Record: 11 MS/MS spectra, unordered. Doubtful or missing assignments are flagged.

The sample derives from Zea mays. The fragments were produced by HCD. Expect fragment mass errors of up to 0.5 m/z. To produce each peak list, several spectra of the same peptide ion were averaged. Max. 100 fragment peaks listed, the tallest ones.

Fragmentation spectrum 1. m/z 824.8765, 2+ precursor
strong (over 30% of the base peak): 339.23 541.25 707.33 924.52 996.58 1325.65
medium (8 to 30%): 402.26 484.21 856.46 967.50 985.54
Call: EGHC[Carbamidomethyl]GIAMEASYPVK [90%]
Matched intensity: 64%
Interpreted peaks:
- b4, 484.21
- b5, 541.25
- b7-H2O, 707.33
- b8, 856.46
- y8, 924.52
- b9-H2O, 967.50
- b9, 985.54
- y12, 1325.65

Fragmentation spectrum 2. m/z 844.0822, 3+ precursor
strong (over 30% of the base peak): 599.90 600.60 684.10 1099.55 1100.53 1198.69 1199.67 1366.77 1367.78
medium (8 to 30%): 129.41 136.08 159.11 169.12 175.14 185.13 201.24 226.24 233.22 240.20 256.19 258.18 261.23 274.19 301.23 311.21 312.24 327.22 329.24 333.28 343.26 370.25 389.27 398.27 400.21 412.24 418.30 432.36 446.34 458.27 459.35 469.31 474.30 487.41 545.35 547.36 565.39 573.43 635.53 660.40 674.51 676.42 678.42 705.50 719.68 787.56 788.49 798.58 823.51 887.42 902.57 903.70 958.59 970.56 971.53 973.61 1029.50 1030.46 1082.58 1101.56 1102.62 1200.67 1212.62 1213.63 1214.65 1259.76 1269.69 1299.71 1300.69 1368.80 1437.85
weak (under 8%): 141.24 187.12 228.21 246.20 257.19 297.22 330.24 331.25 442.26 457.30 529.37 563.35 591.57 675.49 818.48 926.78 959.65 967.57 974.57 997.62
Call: DSASGFLSAVSAAPAPGAADLTNFHR [99%]
Matched intensity: 50%
Interpreted peaks:
- y1 or a2, 175.14
- b2-H2O, 185.13
- a3, 246.20
- b3-H2O, 256.19
- b3, 274.19
- y2, 312.24
- a4, 333.28
- b4-H2O, 343.26
- b5-H2O, 400.21
- b5, 418.30
- y3-NH3, 442.26
- y3, 459.35
- y8 2+, 487.41
- b6-H2O or b12 2+, 547.36
- b6, 565.39
- y4, 573.43
- y11 2+, 599.90
- y12 2+, 635.53
- b7-H2O, 660.40
- y5, 674.51
- y5 iso1, 675.49
- b7, 678.42
- y13 2+, 684.10
- y14 2+, 719.68
- y6, 787.56
- y6 iso1, 788.49
- y16 2+, 798.58
- b9-H2O, 818.48
- y7, 902.57
- y7 iso1, 903.70
- b22-H2O 2+, 970.56
- y8, 973.61
- y11, 1198.69
- y11 iso1, 1199.67
- y12, 1269.69
- y13, 1366.77
- y13 iso1, 1367.78
- y14, 1437.85

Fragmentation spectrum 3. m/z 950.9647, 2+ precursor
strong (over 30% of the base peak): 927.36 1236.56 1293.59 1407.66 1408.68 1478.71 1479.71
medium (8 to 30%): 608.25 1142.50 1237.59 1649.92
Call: DHAVANGPIVLEMDTYR [90%]
Matched intensity: 93%
Interpreted peaks:
- b6, 608.25
- y7, 927.36
- y10, 1236.56
- y10 iso1, 1237.59
- y11, 1293.59
- y12, 1407.66
- y12 iso1, 1408.68
- y13, 1478.71
- y13 iso1, 1479.71

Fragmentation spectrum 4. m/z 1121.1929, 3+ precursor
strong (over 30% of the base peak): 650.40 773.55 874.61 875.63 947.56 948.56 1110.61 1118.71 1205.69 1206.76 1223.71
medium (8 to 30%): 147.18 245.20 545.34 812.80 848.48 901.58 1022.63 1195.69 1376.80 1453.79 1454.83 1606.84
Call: ERYNSPTVYITENGMDDGNSPFTSLQNALK [90%]
Matched intensity: 91%
Interpreted peaks:
- y1, 147.18
- b4-H2O, 545.34
- b5, 650.40
- y7, 773.55
- b14 2+, 812.80
- b7, 848.48
- y8, 874.61
- b8, 947.56
- b8 iso1, 948.56
- b9, 1110.61
- y10, 1118.71
- a10, 1195.69
- y11, 1205.69
- y11 iso1, 1206.76
- b10, 1223.71
- y13, 1376.80
- b12, 1453.79
- b12 iso1, 1454.83
- y15 or b14-H2O, 1606.84

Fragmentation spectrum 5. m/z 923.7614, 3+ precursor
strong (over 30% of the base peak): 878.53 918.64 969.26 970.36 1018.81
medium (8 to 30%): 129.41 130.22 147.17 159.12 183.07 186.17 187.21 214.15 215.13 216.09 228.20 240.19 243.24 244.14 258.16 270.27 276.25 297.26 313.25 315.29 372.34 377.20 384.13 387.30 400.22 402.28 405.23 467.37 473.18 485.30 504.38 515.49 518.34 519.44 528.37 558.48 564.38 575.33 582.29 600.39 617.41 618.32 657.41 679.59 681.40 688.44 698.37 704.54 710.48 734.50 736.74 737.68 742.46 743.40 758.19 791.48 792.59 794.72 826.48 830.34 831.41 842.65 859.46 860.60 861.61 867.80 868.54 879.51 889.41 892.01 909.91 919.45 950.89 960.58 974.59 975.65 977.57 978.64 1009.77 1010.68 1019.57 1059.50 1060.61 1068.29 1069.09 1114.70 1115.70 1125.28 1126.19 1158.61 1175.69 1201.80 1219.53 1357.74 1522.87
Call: ASSSSTNVVTTFDDNEHVSSSVIEEK [99%]
Matched intensity: 44%
Interpreted peaks:
- y1, 147.17
- b2, 159.12
- b3-H2O, 228.20
- y2-H2O, 258.16
- y2, 276.25
- y3, 405.23
- y4, 518.34
- y4 iso1, 519.44
- y5-NH3, 600.39
- y5, 617.41
- y12 2+ or y18 3+, 679.59
- y6, 704.54
- y7, 791.48
- y7 iso1, 792.59
- y14 2+, 794.72
- y8, 878.53
- y8 iso1, 879.51
- y16 2+, 918.64
- y17 2+, 969.26
- y9, 977.57
- y9 iso1, 978.64
- y18 2+, 1018.81
- y19 2+ or b21-H2O 2+, 1068.29
- y10, 1114.70
- y10 iso1, 1115.70
- y20 2+, 1125.28
- y21 2+, 1175.69
- y12, 1357.74

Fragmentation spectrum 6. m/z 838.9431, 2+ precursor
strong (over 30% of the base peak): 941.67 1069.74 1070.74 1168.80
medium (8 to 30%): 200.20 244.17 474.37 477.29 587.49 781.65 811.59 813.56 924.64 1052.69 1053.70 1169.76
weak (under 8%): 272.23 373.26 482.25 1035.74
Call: DMDFVQLNQLIGRK [90%]
Matched intensity: 81%
Interpreted peaks:
- y13 2+, 781.65
- y7-NH3, 811.59
- y8-NH3, 924.64
- y8, 941.67
- y9-NH3, 1052.69
- y9-NH3 iso1, 1053.70
- y9, 1069.74
- y9 iso1, 1070.74
- y10, 1168.80
- y10 iso1, 1169.76

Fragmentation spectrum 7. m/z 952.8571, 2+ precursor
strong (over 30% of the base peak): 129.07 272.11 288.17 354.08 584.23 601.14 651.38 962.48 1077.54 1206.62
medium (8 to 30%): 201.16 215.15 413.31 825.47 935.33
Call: ADS[Phospho]DDDEDDPVESFLR [90%]
Matched intensity: 68%
Interpreted peaks:
- y2, 288.17
- b3, 354.08
- b5, 584.23
- b6-H3PO4, 601.14
- y5, 651.38
- y8, 962.48
- y9, 1077.54
- y10, 1206.62

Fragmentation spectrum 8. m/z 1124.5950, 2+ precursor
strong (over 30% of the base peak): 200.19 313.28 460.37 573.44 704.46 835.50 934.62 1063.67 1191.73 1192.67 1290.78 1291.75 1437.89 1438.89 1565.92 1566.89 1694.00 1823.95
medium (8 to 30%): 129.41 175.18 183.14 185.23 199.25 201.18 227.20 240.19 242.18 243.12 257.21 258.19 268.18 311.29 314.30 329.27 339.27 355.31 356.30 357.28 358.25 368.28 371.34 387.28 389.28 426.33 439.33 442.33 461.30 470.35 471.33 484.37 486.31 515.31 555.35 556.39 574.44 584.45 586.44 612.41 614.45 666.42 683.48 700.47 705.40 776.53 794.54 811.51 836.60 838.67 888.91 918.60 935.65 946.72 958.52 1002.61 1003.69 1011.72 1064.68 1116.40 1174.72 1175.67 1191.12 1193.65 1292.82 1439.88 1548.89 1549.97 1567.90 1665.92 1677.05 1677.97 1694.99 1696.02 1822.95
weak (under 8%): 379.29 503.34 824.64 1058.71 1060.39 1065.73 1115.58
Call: AQLLEQQFVQEVMMLATLR [99%]
Matched intensity: 66%
Interpreted peaks:
- y1, 175.18
- b2-NH3, 183.14
- b2, 200.19
- b3, 313.28
- y3-H2O, 371.34
- y3, 389.28
- b4, 426.33
- y4-H2O, 442.33
- y4, 460.37
- y4 iso1, 461.30
- b5, 555.35
- y5, 573.44
- y5 iso1, 574.44
- b6-NH3, 666.42
- b6, 683.48
- y6, 704.46
- y6 iso1, 705.40
- b7-NH3, 794.54
- b7, 811.51
- y7, 835.50
- y7 iso1, 836.60
- y8, 934.62
- y8 iso1, 935.65
- b8, 958.52
- y9, 1063.67
- y9 iso1, 1064.68
- prec-H2O 2+, 1115.58
- y10-NH3, 1174.72
- y10-NH3 iso1, 1175.67
- y10, 1191.73
- y10 iso1, 1192.67
- y11, 1290.78
- y11 iso1, 1291.75
- y12, 1437.89
- y12 iso1, 1438.89
- y13-NH3, 1548.89
- y13, 1565.92
- y13 iso1, 1566.89
- y14, 1694.00
- y14 iso1, 1694.99
- y15, 1822.95
- y15 iso1, 1823.95

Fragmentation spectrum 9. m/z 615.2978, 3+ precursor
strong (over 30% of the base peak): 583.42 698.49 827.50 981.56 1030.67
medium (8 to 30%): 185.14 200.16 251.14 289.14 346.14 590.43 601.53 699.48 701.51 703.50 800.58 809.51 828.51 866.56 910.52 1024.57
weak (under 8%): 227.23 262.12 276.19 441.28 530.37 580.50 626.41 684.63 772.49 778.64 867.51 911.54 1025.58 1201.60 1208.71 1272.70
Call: C[Carbamidomethyl]QGIIALNM[Oxidation]EDGTLHR [90%]
Matched intensity: 42%
Interpreted peaks:
- b2, 289.14
- b3, 346.14
- b4-H2O, 441.28
- y5, 583.42
- y10 2+, 601.53
- b6-NH3, 626.41
- y12-H2O 2+, 684.63
- y6, 698.49
- y6 iso1, 699.48
- b13-H2O 2+, 701.51
- y14 2+, 778.64
- y7-H2O, 809.51
- y7, 827.50
- y7 iso1, 828.51
- y10, 1201.60
- y11, 1272.70

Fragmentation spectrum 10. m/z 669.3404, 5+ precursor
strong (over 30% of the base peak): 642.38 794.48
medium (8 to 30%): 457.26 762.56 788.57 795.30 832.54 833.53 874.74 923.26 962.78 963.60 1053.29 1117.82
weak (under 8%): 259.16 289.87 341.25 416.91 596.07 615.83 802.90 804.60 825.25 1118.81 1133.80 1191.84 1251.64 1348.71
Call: APSRPPPEMPPFDYRPRPYAGLGGAEIFEK [60%]
Interpreted peaks:
- y2-NH3, 259.16
- y17 3+, 642.38
- y21 3+ or b21 3+, 794.48
- y15 2+, 802.90
- a8, 804.60
- b8, 832.54
- b8 iso1, 833.53
- y17 2+, 962.78
- y28-H2O 3+ or y28-NH3 3+, 1053.29
- b19-H2O 2+, 1117.82

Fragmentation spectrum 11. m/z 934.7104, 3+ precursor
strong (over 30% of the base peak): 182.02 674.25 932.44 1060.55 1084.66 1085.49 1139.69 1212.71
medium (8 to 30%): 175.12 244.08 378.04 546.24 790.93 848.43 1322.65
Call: DM[Oxidation]DGAQ[Deamidated]DDELDEEDFKEEQNSVAR [90%]
Matched intensity: 72%
Interpreted peaks:
- y1, 175.12
- b3, 378.04
- y5, 546.24
- y6, 674.25
- y13 2+, 790.93
- y14 2+, 848.43
- y8, 932.44
- y9, 1060.55
- y18 2+, 1084.66
- y21 2+, 1212.71
- y11, 1322.65